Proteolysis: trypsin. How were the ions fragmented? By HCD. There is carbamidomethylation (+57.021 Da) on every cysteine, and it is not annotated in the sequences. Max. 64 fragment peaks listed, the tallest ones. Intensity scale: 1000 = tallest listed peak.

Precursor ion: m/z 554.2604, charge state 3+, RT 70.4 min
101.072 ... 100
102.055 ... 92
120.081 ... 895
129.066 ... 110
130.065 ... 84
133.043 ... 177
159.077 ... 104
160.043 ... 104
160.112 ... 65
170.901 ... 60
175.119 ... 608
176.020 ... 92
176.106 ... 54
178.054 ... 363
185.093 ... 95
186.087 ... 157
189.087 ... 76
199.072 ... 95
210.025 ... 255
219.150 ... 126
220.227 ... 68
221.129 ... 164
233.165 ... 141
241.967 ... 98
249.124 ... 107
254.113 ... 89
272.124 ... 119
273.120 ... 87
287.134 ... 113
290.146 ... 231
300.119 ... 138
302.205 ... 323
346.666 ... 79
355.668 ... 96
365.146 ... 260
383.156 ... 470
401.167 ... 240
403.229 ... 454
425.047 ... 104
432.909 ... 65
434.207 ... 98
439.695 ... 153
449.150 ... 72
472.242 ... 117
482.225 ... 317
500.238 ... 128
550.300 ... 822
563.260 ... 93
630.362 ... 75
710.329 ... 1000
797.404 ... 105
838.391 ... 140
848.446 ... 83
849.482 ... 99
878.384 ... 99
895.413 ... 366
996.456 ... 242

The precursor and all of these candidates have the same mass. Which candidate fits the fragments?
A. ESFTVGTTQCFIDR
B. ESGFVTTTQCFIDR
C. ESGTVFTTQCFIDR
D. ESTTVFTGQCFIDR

D, ESTTVFTGQCFIDR.

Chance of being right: 99%
Ion assignments: y5+ at 710.329, imm. F at 120.081, y4+ at 550.300, y1+ at 175.119, y3+ at 403.229, y7+ at 895.413, y8+ at 996.456, b4-H2O+ at 401.167, y2+ at 290.146, imm. C(cam) at 133.043, int. FT-CO at 221.129, int. GQ at 186.087, y7-NH3++ at 439.695, y6+ at 838.391, b3-H2O+ at 300.119, b5-H2O+ at 500.238, int. TGQ at 287.134, int. FT at 249.124, int. TG at 159.077, imm. Q at 101.072, y7-NH3+ at 878.384, int. FTGQ at 434.207, y5++ at 355.668, b2-H2O+ at 199.072, y9-H2O++ at 563.260, a1+ at 102.055, y2-NH3+ at 273.120, y5-H2O++ at 346.666, a2+ at 189.087